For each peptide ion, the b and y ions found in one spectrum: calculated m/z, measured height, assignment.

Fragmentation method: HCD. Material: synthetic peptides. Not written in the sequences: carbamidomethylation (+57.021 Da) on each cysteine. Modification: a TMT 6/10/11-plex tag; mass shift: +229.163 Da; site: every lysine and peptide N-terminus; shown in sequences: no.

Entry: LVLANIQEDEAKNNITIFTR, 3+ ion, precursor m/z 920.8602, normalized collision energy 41
175.119(30) "y1";276.167(8) "y2";343.254(100) "b1"
423.235(15) "y3";442.323(82) "b2";536.319(7) "y4"
555.407(54) "b3";626.444(33) "b4";637.367(13) "y5"
668.401(6) "y9²⁺";703.919(9) "y10²⁺";740.487(52) "b5"
750.451(5) "y6";768.441(17) "y11²⁺";825.954(5) "y12²⁺"
853.571(11) "b6";864.494(7) "y7";890.476(2) "y13²⁺"
892.022(2) "b12²⁺";949.043(2) "b13²⁺";954.505(3) "y14²⁺"
978.537(9) "y8";981.629(4) "b7";1006.065(4) "b14²⁺"
1062.607(2) "b15²⁺";1103.587(3) "y17²⁺";1160.129(2) "y18²⁺"
1209.663(3) "y19²⁺";1225.699(5) "b9";1335.795(2) "y9"
1354.742(2) "b10";1406.832(2) "y10";1535.874(2) "y11"

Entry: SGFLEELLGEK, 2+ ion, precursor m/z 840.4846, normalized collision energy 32
317.202(29) "b1";374.224(19) "b2";376.276(73) "y1"
505.318(20) "y2";521.292(48) "b3";562.340(100) "y3"
634.376(38) "b4";675.424(52) "y4";763.419(54) "b5"
788.508(45) "y5";892.461(68) "b6";917.551(35) "y6"
1005.545(58) "b7";1046.593(33) "y7";1118.630(45) "b8"
1159.677(21) "y8";1175.651(13) "b9";1304.694(23) "b10"
1306.746(11) "y9";1363.767(16) "y10"

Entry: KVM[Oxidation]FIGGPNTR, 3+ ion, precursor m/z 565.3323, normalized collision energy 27
175.119(67) "y1";294.218(33) "b1²⁺";343.752(67) "b2²⁺"
417.270(33) "b3²⁺";490.804(33) "b4²⁺";547.346(67) "b5²⁺"
601.305(100) "y6";604.367(67) "b7²⁺";709.915(33) "b9²⁺"
861.458(33) "y8"

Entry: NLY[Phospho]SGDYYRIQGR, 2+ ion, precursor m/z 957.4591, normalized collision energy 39
175.119(18) "y1";232.140(15) "y2";344.213(100) "b1"
360.199(19) "y3";457.297(46) "b2";473.283(24) "y4"
478.259(8) "y7²⁺";564.283(1) "y9²⁺";607.799(2) "y10²⁺"
629.384(3) "y5";700.327(12) "b3";721.321(6) "b9²⁺"
729.314(1) "y11²⁺";777.863(2) "b10²⁺";785.856(2) "y12²⁺"
787.359(5) "b4";792.448(3) "y6";841.893(3) "b11²⁺"
844.380(5) "b5";870.403(9) "b12²⁺";955.511(23) "y7"
959.407(33) "b6";1122.471(5) "b7";1127.559(1) "y9"
1214.591(2) "y10"

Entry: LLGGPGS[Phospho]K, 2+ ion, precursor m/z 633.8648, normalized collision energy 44
343.254(100) "b1";376.276(30) "y1";456.338(34) "b2"
513.360(22) "b3";570.381(29) "b4";724.456(5) "b6"

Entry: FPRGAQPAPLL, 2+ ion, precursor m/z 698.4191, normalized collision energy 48
132.102(4) "y1";245.186(33) "y2";342.239(24) "y3"
377.239(100) "b1";379.729(20) "b5²⁺";413.276(3) "y4"
443.758(76) "b6²⁺";461.777(3) "y9²⁺";474.291(5) "b2"
492.285(58) "b7²⁺";527.803(15) "b8²⁺";576.330(5) "b9²⁺"
630.393(8) "b3";687.414(6) "b4";758.451(21) "b5"
886.510(25) "b6";922.547(1) "y9";983.562(9) "b7"
1019.600(4) "y10";1054.599(5) "b8"

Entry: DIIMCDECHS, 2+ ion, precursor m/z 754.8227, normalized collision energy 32
243.109(60) "y2";345.197(27) "b1";403.139(27) "y3"
458.281(33) "b2";532.182(12) "y4";571.365(66) "b3"
647.209(9) "y5";702.301(13) "b9²⁺";702.406(56) "b4"
807.240(7) "y6";862.436(17) "b5";938.280(12) "y7"
977.463(100) "b6";1051.364(9) "y8";1106.506(94) "b7"
1266.537(79) "b8"

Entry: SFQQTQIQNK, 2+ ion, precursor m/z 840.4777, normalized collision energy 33
317.202(58) "b1";376.276(64) "y1";464.271(50) "b2"
490.319(64) "y2";592.329(60) "b3";618.377(100) "y3"
720.388(57) "b4";731.461(47) "y4";821.435(42) "b5"
859.520(38) "y5";949.494(55) "b6";960.568(46) "y6"
1062.578(44) "b7";1088.626(29) "y7";1190.637(23) "b8"
1216.685(16) "y8";1304.680(10) "b9";1363.753(14) "y9"

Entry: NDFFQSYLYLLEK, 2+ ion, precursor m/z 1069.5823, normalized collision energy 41
344.213(18) "b1";376.276(38) "y1";459.240(100) "b2"
505.318(21) "y2";606.308(36) "b3";618.402(19) "y3"
731.486(12) "y4";753.377(24) "b4";881.435(24) "b5"
894.550(9) "y5";968.468(18) "b6";1007.634(5) "y6"
1131.531(11) "b7";1170.697(2) "y7";1244.615(9) "b8"
1257.729(1) "y8";1407.678(3) "b9"